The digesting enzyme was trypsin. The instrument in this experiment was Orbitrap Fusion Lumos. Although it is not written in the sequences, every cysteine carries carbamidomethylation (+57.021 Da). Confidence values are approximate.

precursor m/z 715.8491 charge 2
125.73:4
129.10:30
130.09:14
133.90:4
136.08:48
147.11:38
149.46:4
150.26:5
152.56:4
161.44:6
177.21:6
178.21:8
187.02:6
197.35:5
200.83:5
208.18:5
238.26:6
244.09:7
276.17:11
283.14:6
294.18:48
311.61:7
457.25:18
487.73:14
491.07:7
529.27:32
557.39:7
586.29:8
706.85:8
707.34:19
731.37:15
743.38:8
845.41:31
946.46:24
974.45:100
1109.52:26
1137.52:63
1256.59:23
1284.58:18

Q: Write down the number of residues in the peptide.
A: Peptide length = 12 residues.

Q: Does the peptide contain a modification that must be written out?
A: None.

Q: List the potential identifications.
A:
1. RISGDTTNEYFK	near certain

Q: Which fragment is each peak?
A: [(129.10, "y1-H2O"), (130.09, "y1-NH3"), (136.08, "imm(Y)"), (147.11, "y1"), (244.09, "NE internal"), (276.17, "y2-H2O"), (294.18, "y2"), (457.25, "y3"), (487.73, "b9 2+"), (529.27, "b5"), (586.29, "y4"), (706.85, "prec-H2O 2+"), (707.34, "prec-NH3 2+"), (731.37, "b7"), (845.41, "b8"), (946.46, "a9"), (974.45, "b9"), (1109.52, "a10"), (1137.52, "b10"), (1256.59, "a11"), (1284.58, "b11")]